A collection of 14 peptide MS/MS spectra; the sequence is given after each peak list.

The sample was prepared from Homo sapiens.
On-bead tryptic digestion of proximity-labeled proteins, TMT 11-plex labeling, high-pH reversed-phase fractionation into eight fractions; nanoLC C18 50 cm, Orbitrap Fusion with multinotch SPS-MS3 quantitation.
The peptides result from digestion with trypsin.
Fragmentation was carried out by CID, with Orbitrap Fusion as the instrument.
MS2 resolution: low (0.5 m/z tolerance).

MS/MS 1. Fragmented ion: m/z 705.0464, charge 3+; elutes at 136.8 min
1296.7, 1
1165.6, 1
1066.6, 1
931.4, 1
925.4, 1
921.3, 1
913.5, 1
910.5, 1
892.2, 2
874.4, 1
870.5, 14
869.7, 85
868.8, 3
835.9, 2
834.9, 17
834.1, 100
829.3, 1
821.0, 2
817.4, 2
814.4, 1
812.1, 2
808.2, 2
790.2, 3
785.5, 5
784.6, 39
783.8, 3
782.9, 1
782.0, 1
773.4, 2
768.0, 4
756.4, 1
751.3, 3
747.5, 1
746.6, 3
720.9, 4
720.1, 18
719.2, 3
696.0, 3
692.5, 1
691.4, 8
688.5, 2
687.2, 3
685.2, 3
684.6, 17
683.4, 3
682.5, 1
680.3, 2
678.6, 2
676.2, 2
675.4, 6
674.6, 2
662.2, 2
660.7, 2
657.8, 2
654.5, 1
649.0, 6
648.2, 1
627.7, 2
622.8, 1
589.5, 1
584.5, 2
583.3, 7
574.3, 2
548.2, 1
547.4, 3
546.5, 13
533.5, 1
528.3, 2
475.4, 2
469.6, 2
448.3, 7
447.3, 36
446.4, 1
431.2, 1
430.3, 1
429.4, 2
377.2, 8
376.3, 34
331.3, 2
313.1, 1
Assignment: [+229.1629]-SYESQIEVMAAEVAK[+229.1629] 99%
Annotation:
- 376.3: y1+
- 447.3: y2+
- 546.5: y3+
- 746.6: y5+
- 583.3: b8++
- 649.0: b9++
- 684.6: b10++
- 720.1: b11++
- 784.6: b12++
- 834.1: b13++
- 869.7: b14++
- 377.2: y1+ isotope
- 448.3: y2+ isotope
- 547.4: y3+ isotope
- 747.5: y5+ isotope

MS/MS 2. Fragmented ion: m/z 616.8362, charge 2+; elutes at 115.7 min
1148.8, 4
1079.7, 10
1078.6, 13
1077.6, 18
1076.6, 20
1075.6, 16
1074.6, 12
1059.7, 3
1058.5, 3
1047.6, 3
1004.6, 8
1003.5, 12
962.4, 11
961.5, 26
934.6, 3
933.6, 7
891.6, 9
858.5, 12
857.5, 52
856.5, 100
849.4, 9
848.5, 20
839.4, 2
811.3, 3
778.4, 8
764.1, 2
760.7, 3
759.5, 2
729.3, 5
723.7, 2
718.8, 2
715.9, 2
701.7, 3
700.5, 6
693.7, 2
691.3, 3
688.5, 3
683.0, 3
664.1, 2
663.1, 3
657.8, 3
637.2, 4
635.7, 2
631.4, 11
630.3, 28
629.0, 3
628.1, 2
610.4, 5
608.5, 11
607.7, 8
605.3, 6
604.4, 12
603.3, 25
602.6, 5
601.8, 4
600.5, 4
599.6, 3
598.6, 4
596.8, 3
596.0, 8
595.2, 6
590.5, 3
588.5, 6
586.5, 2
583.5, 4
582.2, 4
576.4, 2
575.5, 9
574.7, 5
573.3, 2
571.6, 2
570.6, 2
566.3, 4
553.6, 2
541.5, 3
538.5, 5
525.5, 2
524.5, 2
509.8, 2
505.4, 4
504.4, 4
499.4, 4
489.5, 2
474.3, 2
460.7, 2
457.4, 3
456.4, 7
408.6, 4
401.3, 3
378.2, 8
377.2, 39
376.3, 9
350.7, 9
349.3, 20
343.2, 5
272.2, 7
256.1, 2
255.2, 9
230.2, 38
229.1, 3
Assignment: [+229.1629]-FPEMNIPR 99%
Annotation:
- 272.2: y2+
- 630.3: y5+
- 759.5: y6+
- 856.5: y7+
- 377.2: b1+
- 474.3: b2+
- 603.3: b3+
- 848.5: b5+
- 961.5: b6+
- 1058.5: b7+
- 255.2: y2-NH3+
- 839.4: y7-NH3+
- 456.4: b2-H2O+
- 349.3: a1+
- 575.5: a3+
- 378.2: b1+ isotope
- 457.4: b2-H2O+ isotope
- 604.4: b3+ isotope
- 631.4: y5+ isotope
- 849.4: b5+ isotope
- 857.5: y7+ isotope
- 962.4: b6+ isotope

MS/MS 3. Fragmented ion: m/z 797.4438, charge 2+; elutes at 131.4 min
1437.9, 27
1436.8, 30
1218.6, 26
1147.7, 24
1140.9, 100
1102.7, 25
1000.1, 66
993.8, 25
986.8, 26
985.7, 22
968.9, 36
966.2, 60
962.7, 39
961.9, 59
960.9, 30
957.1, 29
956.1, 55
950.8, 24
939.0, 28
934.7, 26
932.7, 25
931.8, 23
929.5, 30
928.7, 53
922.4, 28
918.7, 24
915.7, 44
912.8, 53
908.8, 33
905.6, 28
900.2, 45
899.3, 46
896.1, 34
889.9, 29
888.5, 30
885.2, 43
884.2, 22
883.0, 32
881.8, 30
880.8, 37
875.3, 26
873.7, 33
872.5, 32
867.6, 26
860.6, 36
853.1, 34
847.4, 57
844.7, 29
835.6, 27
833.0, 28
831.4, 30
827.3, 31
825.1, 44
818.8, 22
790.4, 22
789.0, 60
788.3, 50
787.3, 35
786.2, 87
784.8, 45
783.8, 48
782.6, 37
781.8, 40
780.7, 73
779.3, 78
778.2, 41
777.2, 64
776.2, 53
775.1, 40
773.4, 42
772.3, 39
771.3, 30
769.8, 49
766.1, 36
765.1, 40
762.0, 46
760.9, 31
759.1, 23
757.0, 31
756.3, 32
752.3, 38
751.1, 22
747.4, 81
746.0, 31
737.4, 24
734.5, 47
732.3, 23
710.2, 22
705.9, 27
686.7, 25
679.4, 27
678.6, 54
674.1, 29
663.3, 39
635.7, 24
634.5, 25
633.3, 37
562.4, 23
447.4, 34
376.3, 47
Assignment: [+229.1629]-DFGNALNWAK[+229.1629] 90%
Annotation:
- 376.3: y1+
- 447.4: y2+
- 633.3: y3+
- 747.4: y4+
- 860.6: y5+
- 931.8: y6+
- 1102.7: y8+
- 663.3: b4+
- 734.5: b5+
- 847.4: b6+
- 1147.7: b8+
- 1218.6: b9+
- 788.3: precursor-H2O++

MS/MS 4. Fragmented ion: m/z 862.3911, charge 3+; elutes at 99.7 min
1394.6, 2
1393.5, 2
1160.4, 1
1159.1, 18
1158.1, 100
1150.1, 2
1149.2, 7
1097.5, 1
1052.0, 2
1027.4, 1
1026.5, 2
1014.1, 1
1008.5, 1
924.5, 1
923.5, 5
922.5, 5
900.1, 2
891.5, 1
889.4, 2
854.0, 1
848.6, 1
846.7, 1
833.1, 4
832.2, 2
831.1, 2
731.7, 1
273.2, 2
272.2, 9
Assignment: [+229.1629]-GNVYGSDPFETYHTGC[+57.0215]SPDPR 90%
Annotation:
- 272.2: y2+
- 1026.5: y9+
- 922.5: b7+
- 1027.4: y9+ isotope

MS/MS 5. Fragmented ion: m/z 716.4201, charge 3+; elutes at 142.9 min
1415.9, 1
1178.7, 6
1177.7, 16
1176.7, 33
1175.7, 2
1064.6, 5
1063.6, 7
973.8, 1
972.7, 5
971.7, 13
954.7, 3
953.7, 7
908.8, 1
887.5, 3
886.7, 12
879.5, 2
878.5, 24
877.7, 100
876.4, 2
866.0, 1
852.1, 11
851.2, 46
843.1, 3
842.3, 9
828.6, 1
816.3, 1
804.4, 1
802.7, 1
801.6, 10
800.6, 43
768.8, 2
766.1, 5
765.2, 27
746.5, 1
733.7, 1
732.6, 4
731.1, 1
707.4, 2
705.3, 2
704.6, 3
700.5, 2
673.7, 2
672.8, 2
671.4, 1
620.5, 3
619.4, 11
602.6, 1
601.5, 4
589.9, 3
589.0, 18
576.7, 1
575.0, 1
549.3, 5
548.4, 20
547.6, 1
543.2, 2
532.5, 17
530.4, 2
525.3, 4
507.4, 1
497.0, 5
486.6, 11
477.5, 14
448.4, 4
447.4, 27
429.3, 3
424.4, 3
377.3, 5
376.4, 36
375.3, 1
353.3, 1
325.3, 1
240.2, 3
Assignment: [+229.1629]-MLWFQGAIPAAIATAK[+229.1629] 90%
Annotation:
- 376.4: y1+
- 447.4: y2+
- 548.4: y3+
- 619.4: y4+
- 732.6: y5+
- 971.7: y8+
- 486.6: y8++
- 1063.6: b7+
- 532.5: b7++
- 1176.7: b8+
- 589.0: b8++
- 765.2: b12++
- 800.6: b13++
- 851.2: b14++
- 886.7: b15++
- 530.4: y3-H2O+
- 601.5: y4-H2O+
- 953.7: y8-H2O+
- 477.5: y8-H2O++
- 842.3: b14-H2O++
- 877.7: b15-H2O++
- 377.3: y1+ isotope
- 448.4: y2+ isotope
- 549.3: y3+ isotope
- 602.6: y4-H2O+ isotope
- 620.5: y4+ isotope
- 733.7: y5+ isotope
- 954.7: y8-H2O+ isotope
- 972.7: y8+ isotope
- 1064.6: b7+ isotope
- 1177.7: b8+ isotope

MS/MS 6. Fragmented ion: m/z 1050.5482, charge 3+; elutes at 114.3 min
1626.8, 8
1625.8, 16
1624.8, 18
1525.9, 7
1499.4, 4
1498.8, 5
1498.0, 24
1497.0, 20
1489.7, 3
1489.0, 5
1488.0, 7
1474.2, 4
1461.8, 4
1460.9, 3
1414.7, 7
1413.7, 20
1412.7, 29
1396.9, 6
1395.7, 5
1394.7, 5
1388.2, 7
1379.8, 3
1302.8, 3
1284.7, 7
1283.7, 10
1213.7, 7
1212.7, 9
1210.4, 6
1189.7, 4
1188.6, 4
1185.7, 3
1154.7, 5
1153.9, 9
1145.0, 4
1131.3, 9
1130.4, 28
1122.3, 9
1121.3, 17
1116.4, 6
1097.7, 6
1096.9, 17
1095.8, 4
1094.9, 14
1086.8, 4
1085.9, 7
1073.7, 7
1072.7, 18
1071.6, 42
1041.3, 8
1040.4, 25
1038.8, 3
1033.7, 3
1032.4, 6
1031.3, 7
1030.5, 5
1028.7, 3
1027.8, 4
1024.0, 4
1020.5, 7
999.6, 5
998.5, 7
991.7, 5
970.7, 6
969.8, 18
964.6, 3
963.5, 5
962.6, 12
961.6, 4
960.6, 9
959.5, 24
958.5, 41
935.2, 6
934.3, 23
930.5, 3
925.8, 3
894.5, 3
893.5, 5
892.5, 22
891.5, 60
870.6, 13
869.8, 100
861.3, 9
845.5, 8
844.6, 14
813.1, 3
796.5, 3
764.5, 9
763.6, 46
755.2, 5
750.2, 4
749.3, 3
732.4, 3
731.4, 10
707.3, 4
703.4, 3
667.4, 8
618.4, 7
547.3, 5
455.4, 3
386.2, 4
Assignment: [+229.1629]-GGNC[+57.0215]LLNIPK[+229.1629]PDEAYSAPSC[+57.0215]GNK[+229.1629] 99%
Annotation:
- 891.5: y6+
- 962.6: y7+
- 1212.7: y9+
- 1283.7: y10+
- 1412.7: y11+
- 1624.8: y13+
- 813.1: y13++
- 991.7: y14++
- 1040.4: y15++
- 1096.9: y16++
- 1153.9: y17++
- 618.4: b4+
- 731.4: b5+
- 844.6: b6+
- 958.5: b7+
- 1071.6: b8+
- 1525.9: b10+
- 763.6: b10++
- 869.8: b12++
- 934.3: b13++
- 969.8: b14++
- 1094.9: b16++
- 1130.4: b17++
- 1121.3: b17-H2O++
- 703.4: a5+
- 1498.0: a10+
- 732.4: b5+ isotope
- 845.5: b6+ isotope
- 892.5: y6+ isotope
- 959.5: b7+ isotope
- 963.5: y7+ isotope
- 1072.7: b8+ isotope
- 1213.7: y9+ isotope
- 1284.7: y10+ isotope
- 1413.7: y11+ isotope
- 1625.8: y13+ isotope

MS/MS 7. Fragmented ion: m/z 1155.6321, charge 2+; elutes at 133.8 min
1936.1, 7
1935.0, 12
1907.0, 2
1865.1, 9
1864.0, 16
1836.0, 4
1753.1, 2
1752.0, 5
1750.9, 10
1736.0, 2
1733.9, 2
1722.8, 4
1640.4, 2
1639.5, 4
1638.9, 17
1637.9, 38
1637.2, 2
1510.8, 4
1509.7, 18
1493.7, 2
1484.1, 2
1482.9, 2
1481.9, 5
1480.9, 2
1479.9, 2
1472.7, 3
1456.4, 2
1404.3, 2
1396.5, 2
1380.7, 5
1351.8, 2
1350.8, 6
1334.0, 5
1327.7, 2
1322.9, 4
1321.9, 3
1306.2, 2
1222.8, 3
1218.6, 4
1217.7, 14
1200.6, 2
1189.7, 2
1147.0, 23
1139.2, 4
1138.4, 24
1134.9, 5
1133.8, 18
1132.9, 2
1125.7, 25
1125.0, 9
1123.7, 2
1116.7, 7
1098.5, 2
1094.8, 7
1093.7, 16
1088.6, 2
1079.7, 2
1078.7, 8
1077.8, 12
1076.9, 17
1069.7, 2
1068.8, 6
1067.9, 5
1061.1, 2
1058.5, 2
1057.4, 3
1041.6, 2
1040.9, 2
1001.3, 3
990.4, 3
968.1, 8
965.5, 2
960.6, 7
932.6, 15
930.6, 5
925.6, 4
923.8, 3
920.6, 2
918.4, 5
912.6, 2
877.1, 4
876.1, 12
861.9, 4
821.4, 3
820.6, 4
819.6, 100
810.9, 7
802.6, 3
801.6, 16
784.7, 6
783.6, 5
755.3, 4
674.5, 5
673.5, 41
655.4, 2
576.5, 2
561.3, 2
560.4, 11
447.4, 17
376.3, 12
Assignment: [+229.1629]-TLNDMRQEYEQLIAK[+229.1629] 99%
Annotation:
- 376.3: y1+
- 447.4: y2+
- 560.4: y3+
- 801.6: y5+
- 930.6: y6+
- 1093.7: y7+
- 1222.8: y8+
- 1350.8: y9+
- 1637.9: y11+
- 960.6: b6+
- 1088.6: b7+
- 1217.7: b8+
- 1380.7: b9+
- 1509.7: b10+
- 1750.9: b12+
- 876.1: b12++
- 1864.0: b13+
- 1935.0: b14+
- 968.1: b14++
- 783.6: y5-H2O+
- 655.4: b4-H2O+
- 1200.6: b8-NH3+
- 1733.9: b12-NH3+
- 932.6: a6+
- 1189.7: a8+
- 1836.0: a13+
- 1907.0: a14+
- 673.5: b4+ or y4+
- 819.6: y11++ or b11++
- 1147.0: precursor-H2O++
- 561.3: y3+ isotope
- 802.6: y5+ isotope
- 1094.8: y7+ isotope
- 1218.6: b8+ isotope
- 1351.8: y9+ isotope
- 1510.8: b10+ isotope
- 1638.9: y11+ isotope
- 1752.0: b12+ isotope
- 1865.1: b13+ isotope
- 1936.1: b14+ isotope

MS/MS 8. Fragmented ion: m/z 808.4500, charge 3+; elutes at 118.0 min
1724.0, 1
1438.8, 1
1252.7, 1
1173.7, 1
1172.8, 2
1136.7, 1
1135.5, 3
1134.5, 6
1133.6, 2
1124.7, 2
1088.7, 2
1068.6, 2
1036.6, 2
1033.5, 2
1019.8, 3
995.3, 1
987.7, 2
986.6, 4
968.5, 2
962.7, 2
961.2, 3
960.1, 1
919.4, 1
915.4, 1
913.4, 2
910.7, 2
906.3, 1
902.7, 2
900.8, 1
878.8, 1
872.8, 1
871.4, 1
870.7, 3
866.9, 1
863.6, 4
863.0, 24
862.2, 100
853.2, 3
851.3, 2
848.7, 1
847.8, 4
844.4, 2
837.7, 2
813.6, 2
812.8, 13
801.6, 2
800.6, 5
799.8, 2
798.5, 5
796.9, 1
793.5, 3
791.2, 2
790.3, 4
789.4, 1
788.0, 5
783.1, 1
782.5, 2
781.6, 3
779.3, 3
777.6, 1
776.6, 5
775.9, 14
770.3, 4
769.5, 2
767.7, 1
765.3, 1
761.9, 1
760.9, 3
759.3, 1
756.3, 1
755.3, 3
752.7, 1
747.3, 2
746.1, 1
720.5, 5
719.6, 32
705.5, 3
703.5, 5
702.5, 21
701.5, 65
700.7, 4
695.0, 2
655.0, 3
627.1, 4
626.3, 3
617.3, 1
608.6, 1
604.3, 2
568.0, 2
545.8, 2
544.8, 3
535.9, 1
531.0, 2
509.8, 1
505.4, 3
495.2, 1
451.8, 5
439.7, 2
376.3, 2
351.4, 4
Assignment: [+229.1629]-K[+229.1629]EADSVYGEWVPVEK[+229.1629] 99%
Annotation:
- 376.3: y1+
- 505.4: y2+
- 604.3: y3+
- 701.5: y4+
- 351.4: y4++
- 800.6: y5+
- 986.6: y6+
- 1172.8: y8+
- 902.7: b4+
- 451.8: b4++
- 1088.7: b6+
- 544.8: b6++
- 626.3: b7++
- 655.0: b8++
- 719.6: b9++
- 812.8: b10++
- 862.2: b11++
- 769.5: b3-H2O+
- 702.5: y4+ isotope
- 801.6: y5+ isotope
- 987.7: y6+ isotope
- 1173.7: y8+ isotope

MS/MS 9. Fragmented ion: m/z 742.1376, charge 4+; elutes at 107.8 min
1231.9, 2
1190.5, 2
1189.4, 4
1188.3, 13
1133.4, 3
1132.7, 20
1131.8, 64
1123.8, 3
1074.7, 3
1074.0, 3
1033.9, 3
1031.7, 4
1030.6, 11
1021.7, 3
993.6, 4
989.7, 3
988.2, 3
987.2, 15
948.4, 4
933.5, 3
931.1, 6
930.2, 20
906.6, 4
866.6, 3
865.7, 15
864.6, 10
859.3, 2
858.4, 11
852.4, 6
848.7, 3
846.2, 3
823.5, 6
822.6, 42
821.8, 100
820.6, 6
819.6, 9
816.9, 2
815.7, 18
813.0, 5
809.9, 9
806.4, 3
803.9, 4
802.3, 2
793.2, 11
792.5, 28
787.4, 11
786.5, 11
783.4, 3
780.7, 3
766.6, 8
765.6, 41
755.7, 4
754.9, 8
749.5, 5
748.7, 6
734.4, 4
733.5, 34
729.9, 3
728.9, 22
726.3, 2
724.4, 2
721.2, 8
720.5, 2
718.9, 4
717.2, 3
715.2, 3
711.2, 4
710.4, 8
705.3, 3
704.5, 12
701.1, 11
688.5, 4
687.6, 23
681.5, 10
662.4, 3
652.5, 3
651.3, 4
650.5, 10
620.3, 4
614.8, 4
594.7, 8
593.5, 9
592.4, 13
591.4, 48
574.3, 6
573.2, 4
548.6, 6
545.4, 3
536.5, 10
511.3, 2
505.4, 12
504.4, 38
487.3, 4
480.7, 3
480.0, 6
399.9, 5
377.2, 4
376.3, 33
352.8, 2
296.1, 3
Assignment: [+229.1629]-RAELVC[+57.0215]LNNTEISENSSDLSQK[+229.1629] 99%
Annotation:
- 376.3: y1+
- 504.4: y2+
- 591.4: y3+
- 704.5: y4+
- 819.6: y5+
- 906.6: y6+
- 993.6: y7+
- 718.9: y11++
- 783.4: y12++
- 536.5: b7++
- 650.5: b9++
- 701.1: b10++
- 765.6: b11++
- 821.8: b12++
- 865.7: b13++
- 930.2: b14++
- 987.2: b15++
- 1030.6: b16++
- 1131.8: b18++
- 1188.3: b19++
- 681.5: b4-H2O+
- 377.2: y1+ isotope
- 505.4: y2+ isotope
- 592.4: y3+ isotope
- 705.3: y4+ isotope
- 820.6: y5+ isotope

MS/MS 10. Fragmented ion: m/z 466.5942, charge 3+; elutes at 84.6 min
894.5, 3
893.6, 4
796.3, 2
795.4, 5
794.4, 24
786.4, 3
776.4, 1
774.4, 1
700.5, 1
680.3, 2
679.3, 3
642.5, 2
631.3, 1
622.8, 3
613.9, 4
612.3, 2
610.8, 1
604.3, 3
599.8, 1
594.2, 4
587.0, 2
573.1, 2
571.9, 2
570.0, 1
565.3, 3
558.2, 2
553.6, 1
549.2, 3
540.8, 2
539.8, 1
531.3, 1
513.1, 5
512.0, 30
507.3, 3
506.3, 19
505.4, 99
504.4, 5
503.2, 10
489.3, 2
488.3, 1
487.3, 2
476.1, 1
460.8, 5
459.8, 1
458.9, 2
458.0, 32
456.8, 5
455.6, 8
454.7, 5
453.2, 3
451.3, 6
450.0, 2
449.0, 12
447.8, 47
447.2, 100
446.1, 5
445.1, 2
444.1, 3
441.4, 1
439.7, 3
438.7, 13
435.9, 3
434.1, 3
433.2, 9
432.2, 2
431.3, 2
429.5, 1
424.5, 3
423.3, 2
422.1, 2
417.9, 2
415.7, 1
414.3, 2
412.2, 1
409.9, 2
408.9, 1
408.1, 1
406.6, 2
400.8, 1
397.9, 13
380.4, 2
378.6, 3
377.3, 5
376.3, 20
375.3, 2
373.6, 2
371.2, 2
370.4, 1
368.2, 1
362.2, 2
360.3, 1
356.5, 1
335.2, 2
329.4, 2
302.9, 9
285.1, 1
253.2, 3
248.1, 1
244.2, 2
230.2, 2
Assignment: [+229.1629]-STFNDVEK[+229.1629] 98%
Annotation:
- 376.3: y1+
- 505.4: y2+
- 604.3: y3+
- 302.9: y3++
- 565.3: b3+
- 679.3: b4+
- 794.4: b5+
- 397.9: b5++
- 893.6: b6+
- 447.2: b6++
- 512.0: b7++
- 503.2: b7-H2O++ or b7-NH3++
- 377.3: y1+ isotope
- 506.3: y2+ isotope
- 795.4: b5+ isotope

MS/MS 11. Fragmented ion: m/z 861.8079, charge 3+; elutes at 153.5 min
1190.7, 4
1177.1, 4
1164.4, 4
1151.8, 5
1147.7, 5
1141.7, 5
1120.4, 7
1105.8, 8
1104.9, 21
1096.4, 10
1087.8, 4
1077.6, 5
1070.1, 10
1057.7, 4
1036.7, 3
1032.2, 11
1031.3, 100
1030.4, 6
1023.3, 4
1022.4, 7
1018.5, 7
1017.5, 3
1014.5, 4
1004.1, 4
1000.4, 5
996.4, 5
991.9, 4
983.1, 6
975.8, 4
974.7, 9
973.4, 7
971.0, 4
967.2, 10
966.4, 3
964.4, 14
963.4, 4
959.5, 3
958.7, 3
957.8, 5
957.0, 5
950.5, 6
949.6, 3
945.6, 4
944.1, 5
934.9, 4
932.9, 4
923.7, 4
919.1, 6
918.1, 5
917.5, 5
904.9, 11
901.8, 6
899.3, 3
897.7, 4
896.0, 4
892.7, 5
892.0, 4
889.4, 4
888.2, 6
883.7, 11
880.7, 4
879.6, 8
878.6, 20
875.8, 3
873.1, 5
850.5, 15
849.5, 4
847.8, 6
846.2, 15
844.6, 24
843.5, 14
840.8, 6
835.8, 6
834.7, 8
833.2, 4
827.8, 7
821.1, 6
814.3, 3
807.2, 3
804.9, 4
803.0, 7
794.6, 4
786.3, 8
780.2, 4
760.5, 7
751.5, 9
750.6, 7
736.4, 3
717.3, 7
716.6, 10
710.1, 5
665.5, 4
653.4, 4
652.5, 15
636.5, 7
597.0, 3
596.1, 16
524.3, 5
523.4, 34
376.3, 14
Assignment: [+229.1629]-TFEEAAAQLLESSVQNLFK[+229.1629] 90%
Annotation:
- 376.3: y1+
- 523.4: y2+
- 636.5: y3+
- 750.6: y4+
- 1151.8: y8+
- 736.4: b4+
- 949.6: b7+
- 1077.6: b8+
- 1190.7: b9+
- 596.1: b9++
- 652.5: b10++
- 974.7: b16++
- 1031.3: b17++
- 1104.9: b18++
- 751.5: b12-H2O++
- 850.5: a6+
- 844.6: b14-H2O++ or y13-H2O++
- 878.6: y5+ or b6+
- 524.3: y2+ isotope

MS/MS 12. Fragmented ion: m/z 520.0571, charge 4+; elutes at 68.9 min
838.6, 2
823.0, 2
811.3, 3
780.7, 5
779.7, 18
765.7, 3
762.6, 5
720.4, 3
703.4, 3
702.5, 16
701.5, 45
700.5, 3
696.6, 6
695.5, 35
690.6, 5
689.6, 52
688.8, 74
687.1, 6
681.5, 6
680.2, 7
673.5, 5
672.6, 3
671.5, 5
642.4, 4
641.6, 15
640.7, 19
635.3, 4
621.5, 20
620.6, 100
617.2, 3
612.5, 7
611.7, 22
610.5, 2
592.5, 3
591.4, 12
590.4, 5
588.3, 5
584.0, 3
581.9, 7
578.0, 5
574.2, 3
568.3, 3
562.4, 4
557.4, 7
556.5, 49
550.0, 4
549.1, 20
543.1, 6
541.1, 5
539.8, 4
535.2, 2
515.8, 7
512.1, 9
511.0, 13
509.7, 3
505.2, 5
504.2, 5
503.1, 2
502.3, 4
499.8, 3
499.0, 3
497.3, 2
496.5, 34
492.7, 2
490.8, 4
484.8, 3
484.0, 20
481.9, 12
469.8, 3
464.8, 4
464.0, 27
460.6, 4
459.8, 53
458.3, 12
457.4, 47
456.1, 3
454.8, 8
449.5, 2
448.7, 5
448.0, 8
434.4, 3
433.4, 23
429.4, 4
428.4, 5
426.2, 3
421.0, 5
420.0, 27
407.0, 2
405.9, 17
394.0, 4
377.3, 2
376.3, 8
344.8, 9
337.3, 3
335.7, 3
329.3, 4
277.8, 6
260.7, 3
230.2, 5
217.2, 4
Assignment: [+229.1629]-VQPFHQGRPLPASGK[+229.1629] 99%
Annotation:
- 376.3: y1+
- 433.4: y2+
- 591.4: y4+
- 344.8: y5++
- 556.5: y9++
- 620.6: y10++
- 688.8: y11++
- 459.8: y11+++
- 329.3: b1+
- 457.4: b2+
- 701.5: b4+
- 420.0: b5++
- 484.0: b6++
- 695.5: b10++
- 464.0: b10+++
- 496.5: b11+++
- 779.7: b12++
- 549.1: b13+++
- 377.3: y1+ isotope
- 434.4: y2+ isotope
- 458.3: b2+ isotope
- 592.5: y4+ isotope
- 702.5: b4+ isotope

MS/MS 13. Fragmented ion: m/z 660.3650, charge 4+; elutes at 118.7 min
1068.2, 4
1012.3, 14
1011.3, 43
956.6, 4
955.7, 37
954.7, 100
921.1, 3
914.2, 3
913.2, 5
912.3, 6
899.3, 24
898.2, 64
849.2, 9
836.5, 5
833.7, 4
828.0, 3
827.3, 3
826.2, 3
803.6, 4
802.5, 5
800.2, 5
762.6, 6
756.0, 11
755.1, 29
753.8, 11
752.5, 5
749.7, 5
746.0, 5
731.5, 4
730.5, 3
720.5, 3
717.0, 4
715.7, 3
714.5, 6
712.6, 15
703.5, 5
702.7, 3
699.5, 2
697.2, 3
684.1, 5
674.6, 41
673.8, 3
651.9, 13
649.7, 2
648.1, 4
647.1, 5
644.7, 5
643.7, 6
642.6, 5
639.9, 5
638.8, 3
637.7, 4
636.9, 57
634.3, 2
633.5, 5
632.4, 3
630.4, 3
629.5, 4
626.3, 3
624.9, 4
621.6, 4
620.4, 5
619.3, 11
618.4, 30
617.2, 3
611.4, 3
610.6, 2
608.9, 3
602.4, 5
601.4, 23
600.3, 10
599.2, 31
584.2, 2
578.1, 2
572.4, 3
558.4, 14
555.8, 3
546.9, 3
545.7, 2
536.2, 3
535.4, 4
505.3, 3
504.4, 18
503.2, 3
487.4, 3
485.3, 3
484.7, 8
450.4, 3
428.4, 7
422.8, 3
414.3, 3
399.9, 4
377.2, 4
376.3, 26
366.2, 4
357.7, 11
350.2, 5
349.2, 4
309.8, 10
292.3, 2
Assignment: [+229.1629]-HGFQVGLFPGHC[+57.0215]VELINQK[+229.1629] 99%
Annotation:
- 376.3: y1+
- 504.4: y2+
- 618.4: y3+
- 309.8: y3++
- 731.5: y4+
- 699.5: b4+
- 484.7: b7++
- 558.4: b8++
- 898.2: b14++
- 599.2: b14+++
- 954.7: b15++
- 636.9: b15+++
- 1011.3: b16++
- 674.6: b16+++
- 712.6: b17+++
- 755.1: b18+++
- 601.4: y3-NH3+
- 377.2: y1+ isotope
- 505.3: y2+ isotope
- 602.4: y3-NH3+ isotope
- 619.3: y3+ isotope

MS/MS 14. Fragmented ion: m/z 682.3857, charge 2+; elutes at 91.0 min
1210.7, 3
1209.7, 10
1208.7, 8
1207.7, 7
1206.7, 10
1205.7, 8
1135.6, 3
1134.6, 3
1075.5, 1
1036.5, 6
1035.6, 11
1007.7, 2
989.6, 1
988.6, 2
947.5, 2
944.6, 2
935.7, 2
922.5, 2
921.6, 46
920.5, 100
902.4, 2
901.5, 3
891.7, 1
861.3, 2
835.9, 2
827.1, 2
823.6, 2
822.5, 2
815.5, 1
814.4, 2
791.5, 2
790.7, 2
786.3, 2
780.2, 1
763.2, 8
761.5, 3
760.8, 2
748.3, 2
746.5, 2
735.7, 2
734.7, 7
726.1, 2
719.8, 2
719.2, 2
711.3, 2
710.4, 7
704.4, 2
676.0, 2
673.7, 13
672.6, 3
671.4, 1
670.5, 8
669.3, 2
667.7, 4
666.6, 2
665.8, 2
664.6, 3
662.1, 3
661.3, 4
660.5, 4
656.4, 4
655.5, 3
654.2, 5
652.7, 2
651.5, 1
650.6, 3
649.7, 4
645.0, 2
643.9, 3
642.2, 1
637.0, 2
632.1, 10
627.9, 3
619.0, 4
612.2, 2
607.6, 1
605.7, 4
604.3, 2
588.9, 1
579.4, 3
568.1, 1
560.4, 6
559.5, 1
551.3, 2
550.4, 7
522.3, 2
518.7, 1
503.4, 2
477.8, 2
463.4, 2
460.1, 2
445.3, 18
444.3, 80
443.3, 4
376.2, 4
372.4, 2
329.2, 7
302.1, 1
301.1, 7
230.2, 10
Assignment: [+229.1629]-VDPLC[+57.0215]SSK[+229.1629] 99%
Annotation:
- 376.2: y1+
- 463.4: y2+
- 550.4: y3+
- 710.4: y4+
- 920.5: y6+
- 1035.6: y7+
- 329.2: b1+
- 444.3: b2+
- 901.5: b6+
- 988.6: b7+
- 673.7: precursor-H2O++
- 551.3: y3+ isotope
- 711.3: y4+ isotope
- 921.6: y6+ isotope
- 989.6: b7+ isotope
- 1036.5: y7+ isotope